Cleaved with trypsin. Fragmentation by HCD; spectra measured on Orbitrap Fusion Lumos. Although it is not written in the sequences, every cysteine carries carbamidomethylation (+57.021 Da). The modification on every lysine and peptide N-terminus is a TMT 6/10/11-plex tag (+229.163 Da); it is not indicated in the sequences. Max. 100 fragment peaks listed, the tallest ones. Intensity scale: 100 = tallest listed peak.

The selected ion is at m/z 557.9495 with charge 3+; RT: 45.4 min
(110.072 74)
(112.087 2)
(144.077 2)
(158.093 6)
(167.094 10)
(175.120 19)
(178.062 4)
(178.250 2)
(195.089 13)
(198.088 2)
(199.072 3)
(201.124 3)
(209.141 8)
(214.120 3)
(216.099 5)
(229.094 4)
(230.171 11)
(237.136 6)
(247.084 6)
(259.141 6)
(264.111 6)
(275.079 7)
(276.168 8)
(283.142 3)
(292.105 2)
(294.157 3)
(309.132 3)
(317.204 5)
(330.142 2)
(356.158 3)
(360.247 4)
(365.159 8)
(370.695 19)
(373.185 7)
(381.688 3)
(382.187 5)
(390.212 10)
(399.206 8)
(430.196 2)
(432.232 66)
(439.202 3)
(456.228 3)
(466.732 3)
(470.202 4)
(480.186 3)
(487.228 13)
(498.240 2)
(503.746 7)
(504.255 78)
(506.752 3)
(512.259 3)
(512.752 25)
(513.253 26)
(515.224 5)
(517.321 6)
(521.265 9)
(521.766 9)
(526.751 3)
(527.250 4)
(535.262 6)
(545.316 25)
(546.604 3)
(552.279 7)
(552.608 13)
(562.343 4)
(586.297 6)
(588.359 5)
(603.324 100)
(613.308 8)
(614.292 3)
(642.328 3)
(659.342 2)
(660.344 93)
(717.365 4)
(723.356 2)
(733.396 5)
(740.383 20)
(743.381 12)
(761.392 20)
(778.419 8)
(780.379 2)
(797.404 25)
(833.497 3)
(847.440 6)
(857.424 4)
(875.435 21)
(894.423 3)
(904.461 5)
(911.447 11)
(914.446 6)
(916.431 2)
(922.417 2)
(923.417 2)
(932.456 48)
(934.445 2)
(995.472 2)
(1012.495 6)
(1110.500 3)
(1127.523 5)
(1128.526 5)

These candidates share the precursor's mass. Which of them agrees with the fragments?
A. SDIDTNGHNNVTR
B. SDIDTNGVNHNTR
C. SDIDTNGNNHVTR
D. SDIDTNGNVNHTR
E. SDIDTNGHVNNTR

Choose E, SDIDTNGHVNNTR. Matched b and y ions stand at 20 for A, 19 for B, 18 for C, 18 for D and 22 for E.

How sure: secure
Ion assignments: {"110.07": "immonium H", "112.09": "immonium R-NH3", "158.09": "y1-NH3", "167.09": "int(GH-CO)", "175.12": "y1", "195.09": "int(GH)", "198.09": "int(TN-H2O)", "209.14": "int(HV-CO)", "214.12": "int(VN)", "216.10": "int(TN)", "229.09": "int(NN)", "230.17": "intact tag", "237.14": "int(HV)", "259.14": "y2-NH3", "276.17": "y2", "294.16": "int(GHV)", "309.13": "int(NGH)", "317.20": "b1", "330.14": "int(NNT)", "370.70": "y6++", "373.19": "y3-NH3", "390.21": "y3", "399.21": "y7++", "432.23": "b2", "456.23": "y8++", "487.23": "y4-NH3", "498.24": "y9-NH3++", "504.26": "y4", "506.75": "y9++", "517.32": "a3", "526.75": "b8-NH3++", "527.25": "b8-NH3++ 13C", "535.26": "b8++", "545.32": "b3", "552.28": "parent-NH3+++", "552.61": "parent-NH3+++ 13C", "586.30": "y5-NH3", "603.32": "y5", "642.33": "b4-H2O", "660.34": "b4", "723.36": "y6-NH3", "733.40": "a5", "740.38": "y6", "743.38": "b5-H2O", "761.39": "b5", "780.38": "y7-NH3", "797.40": "y7", "847.44": "a6", "857.42": "b6-H2O", "875.44": "b6", "894.42": "y8-NH3", "904.46": "a7", "911.45": "y8", "914.45": "b7-H2O", "932.46": "b7", "995.47": "y9-NH3", "1012.50": "y9", "1110.50": "y10-NH3", "1127.52": "y10", "1128.53": "y10 13C"}